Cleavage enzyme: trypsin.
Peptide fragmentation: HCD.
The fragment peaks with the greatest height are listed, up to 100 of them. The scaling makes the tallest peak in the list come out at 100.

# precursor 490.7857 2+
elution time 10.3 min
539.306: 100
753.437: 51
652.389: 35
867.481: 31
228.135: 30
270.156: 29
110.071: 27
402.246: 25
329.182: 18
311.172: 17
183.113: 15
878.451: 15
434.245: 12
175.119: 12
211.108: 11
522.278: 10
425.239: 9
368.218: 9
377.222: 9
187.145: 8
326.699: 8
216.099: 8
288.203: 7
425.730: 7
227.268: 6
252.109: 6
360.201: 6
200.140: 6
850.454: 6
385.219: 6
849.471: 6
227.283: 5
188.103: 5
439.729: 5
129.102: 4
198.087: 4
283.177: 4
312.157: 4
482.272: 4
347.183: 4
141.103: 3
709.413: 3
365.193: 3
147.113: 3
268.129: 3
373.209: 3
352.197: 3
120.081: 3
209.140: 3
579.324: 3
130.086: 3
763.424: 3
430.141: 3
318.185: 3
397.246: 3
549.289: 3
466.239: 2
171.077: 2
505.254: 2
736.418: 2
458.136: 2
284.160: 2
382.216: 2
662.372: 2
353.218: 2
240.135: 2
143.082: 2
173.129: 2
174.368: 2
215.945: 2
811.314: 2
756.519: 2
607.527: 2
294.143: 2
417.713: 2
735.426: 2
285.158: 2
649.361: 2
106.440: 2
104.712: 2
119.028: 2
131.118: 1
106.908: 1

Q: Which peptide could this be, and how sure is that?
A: LNTIHNLR
P(correct): 0.99

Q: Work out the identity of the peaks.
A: y4 539.306, y6 753.437, y5 652.389, y7 867.481, b2 228.135, y4++ 270.156, imm(H) 110.071, y3 402.246, b3 329.182, b3-H2O 311.172, y7++ 434.245, y1 175.119, b2-NH3 211.108, y4-NH3 522.278, b4-NH3 425.239, y6-H2O++ 368.218, y6++ 377.222, y5++ 326.699, NT internal 216.099, y2 288.203, y7-NH3++ 425.730, HN internal 252.109, a2 200.140, y7-NH3 850.454, y3-NH3 385.219, y7-H2O 849.471, NT-CO internal 188.103, NT-H2O internal 198.087, b3-NH3 312.157, precursor-NH3++ 482.272, IHN internal 365.193, TIH internal 352.197, b5 579.324, y5-NH3++ 318.185, NTIH internal 466.239, y6-NH3 736.418, y6-H2O 735.426

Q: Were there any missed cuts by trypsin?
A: There are none.